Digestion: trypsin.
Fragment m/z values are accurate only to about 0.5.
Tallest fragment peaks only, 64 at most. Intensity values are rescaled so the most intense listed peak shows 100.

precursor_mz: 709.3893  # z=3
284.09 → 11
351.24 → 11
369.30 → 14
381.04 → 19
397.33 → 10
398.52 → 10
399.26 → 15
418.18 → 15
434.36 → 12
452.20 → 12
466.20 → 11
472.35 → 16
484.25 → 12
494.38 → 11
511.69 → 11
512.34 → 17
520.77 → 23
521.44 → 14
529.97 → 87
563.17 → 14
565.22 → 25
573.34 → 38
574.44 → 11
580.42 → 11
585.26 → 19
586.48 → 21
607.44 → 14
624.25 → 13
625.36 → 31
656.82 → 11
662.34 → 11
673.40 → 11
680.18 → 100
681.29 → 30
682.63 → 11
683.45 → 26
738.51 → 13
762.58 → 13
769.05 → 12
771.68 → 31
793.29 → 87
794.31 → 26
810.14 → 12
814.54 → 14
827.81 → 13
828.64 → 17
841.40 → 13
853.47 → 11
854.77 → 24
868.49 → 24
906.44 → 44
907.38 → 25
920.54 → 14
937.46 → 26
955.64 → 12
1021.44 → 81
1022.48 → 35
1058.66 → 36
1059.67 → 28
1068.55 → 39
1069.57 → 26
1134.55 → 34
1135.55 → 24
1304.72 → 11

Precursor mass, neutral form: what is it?
A neutral mass of 2125.146 Da follows from (m/z − 1.00728) × 3.

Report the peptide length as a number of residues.
Residues: 19.

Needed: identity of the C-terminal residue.
Arginine (R).

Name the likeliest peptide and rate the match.
- [Gln->pyro-Glu]-QKSEEPSVSLPFLQTALLR [0.99]

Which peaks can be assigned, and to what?
529.97: y9++, 1068.55: b10, 573.34: y5, 1058.66: y9, 771.68: y14++, 1059.67: y9 isotope, 937.46: b9-H2O, 1069.57: b10 isotope, 683.45: y6-H2O, 868.49: b8, 586.48: y10++, 585.26: b5, 472.35: y4, 814.54: y7, 827.81: b15++ or y15-NH3++, 955.64: b9, 574.44: y5 isotope, 656.82: b12++, 351.24: y6++

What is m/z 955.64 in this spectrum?
The peak at m/z 955.64 is assigned to b9, which represents the first 9 residues (QKSEEPSVS), charge 1+.